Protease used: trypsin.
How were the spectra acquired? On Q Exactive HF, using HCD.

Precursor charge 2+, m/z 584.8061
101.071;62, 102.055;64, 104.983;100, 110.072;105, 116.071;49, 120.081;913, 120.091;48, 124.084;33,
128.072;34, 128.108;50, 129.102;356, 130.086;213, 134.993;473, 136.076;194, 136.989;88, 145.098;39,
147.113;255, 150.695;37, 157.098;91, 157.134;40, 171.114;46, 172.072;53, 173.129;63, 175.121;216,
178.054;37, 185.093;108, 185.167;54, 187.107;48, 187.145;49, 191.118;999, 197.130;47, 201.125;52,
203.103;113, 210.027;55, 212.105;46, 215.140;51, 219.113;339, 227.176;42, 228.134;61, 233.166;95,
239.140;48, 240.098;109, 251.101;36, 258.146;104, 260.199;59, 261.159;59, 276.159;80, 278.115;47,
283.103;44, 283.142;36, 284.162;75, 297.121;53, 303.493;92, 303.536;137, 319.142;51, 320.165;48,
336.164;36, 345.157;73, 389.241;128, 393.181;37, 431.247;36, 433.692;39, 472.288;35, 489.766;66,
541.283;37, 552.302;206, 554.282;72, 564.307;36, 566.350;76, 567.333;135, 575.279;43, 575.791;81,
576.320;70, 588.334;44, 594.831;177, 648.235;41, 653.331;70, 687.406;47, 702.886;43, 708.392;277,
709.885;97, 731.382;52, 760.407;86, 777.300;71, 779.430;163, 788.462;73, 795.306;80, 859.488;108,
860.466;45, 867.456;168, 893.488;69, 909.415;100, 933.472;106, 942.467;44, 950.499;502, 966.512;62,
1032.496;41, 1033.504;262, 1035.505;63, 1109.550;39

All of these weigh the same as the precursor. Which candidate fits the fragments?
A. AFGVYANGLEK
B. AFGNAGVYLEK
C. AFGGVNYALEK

(B)
Count of matched b and y ions: 6 for A, 9 for B and 6 for C.

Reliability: 99%
Fragment assignments:
147.113 y1
276.159 y2
389.241 y3
552.302 y4
708.392 y6
779.430 y7
893.488 y8
950.499 y9
219.113 b2
129.102 y1-H2O
130.086 y1-NH3
258.146 y2-H2O
933.472 y9-NH3
191.118 a2
575.791 precursor-H2O++
157.098 internal GV
172.072 internal GN
228.134 internal AGV
319.142 internal FGN
102.055 imm. E
120.081 imm. F
136.076 imm. Y